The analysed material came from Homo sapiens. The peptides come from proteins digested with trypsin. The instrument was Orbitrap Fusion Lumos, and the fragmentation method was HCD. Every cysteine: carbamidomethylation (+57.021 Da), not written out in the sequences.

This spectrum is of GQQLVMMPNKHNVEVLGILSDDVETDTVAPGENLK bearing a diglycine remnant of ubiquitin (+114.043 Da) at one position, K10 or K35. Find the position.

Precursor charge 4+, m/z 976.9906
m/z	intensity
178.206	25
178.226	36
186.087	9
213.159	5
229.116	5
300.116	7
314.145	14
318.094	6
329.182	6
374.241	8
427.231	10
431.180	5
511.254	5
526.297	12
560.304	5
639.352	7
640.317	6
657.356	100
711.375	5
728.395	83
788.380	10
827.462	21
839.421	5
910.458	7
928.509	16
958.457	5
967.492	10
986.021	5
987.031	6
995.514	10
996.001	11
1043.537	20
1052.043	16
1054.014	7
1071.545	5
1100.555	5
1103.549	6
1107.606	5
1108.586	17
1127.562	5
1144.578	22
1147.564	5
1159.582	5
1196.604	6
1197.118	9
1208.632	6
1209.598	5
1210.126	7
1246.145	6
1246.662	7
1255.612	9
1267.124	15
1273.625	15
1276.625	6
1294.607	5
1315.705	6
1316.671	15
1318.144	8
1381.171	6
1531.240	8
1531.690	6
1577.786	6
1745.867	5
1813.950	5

Ion(s) y6 at 657.356, y7 at 728.395 and y11 at 1144.578: match for K10, no match for K35. Modified at K10: GQQLVMMPNK(+114.04)HNVEVLGILSDDVETDTVAPGENLK.

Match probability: 99%
Fragment annotation: 374.241 = y3 | 560.304 = y5 | 657.356 = y6 | 329.182 = y6++ | 728.395 = y7 | 827.462 = y8 | 928.509 = y9 | 1043.537 = y10 | 1144.578 = y11 | 1273.625 = y12 | 186.087 = b2 | 314.145 = b3 | 427.231 = b4 | 526.297 = b5 | 788.380 = b7 | 910.458 = b15++ | 1052.043 = b18++ | 1108.586 = b19++ | 1267.124 = b22++ | 1316.671 = b23++ | 1381.171 = b24++ | 639.352 = y6-H2O | 711.375 = y7-NH3 | 1127.562 = y11-NH3 | 1255.612 = y12-H2O | 640.317 = b6-NH3 | 1531.240 = b27-NH3++ | 213.159 = LV internal | 229.116 = VE internal | 318.094 = SDD internal | 431.180 = LSDD internal | 511.254 = PGENL internal